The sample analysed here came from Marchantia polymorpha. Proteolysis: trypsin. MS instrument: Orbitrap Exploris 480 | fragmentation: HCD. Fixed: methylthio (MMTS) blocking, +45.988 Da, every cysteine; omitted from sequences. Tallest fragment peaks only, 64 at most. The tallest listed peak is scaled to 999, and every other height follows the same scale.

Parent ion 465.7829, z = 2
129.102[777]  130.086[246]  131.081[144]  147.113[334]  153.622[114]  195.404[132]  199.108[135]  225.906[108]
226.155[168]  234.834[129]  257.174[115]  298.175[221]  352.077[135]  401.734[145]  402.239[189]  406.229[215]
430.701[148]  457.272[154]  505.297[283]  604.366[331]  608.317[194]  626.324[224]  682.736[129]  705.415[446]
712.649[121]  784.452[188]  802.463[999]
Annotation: {"147.113": "y1", "406.229": "y4", "505.297": "y5", "604.366": "y6", "705.415": "y7", "802.463": "y8", "401.734": "y8^2", "226.155": "b2", "784.452": "b8", "129.102": "y1-H2O", "130.086": "y1-NH3", "457.272": "prec-NH3^2", "199.108": "int. PT", "298.175": "int. PTV"}
Top hit: KPTVVTSAK, probability 65%; else KPLSTGSLK, probability 30%
Neutral mass: 929.551 Da